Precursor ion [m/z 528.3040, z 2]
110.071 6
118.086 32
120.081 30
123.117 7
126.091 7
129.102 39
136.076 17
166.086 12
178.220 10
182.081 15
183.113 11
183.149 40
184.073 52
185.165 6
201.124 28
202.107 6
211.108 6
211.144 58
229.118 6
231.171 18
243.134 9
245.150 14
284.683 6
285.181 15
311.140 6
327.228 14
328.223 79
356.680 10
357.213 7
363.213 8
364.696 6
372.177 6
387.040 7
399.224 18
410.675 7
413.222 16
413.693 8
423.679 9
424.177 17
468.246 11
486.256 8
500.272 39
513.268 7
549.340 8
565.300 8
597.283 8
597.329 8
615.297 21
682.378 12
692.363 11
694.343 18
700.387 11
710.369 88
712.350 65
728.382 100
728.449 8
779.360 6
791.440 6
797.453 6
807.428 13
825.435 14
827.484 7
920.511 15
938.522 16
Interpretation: EVKEEIPLV
Est. probability: 99%
Alternative assignments: nothing close
Modified residues: none | Formula: C48H82N10O16 | Bond coverage: 7 of 8 | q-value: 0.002 | From protein: Zinc finger protein 638 (ZNF638, Q14966) | Protein's organism: Homo sapiens | Measured neutral mass: 1054.593 Da | Order taken from the database: E1-V2
Assignments: y1 118.086; y2 231.171; y3 328.223; y7 827.484; b2 229.118; b3 357.213; b4 486.256; b5 615.297; b6 728.382; b6^2+ 364.696; b7 825.435; b7^2+ 413.222; b8 938.522; b2-18 211.108; b4-18 468.246; b5-18 597.283; b6-18 710.369; b7-18 807.428; b8-18 920.511; a2 201.124; a6 700.387; internal-IP-28 183.149; internal-IP 211.144; internal-EI 243.134; internal-EEI 372.177; internal-KEEI 500.272

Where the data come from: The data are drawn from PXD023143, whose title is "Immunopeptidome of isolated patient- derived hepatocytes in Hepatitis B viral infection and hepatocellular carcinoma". The analysed material came from Homo sapiens. Sample conditions: extract: HLA-I bound peptides (immunoprecipitation). These peptides were analyzed without prior protease digestion. Precursors were fragmented using HCD; instrument: Orbitrap Fusion Lumos.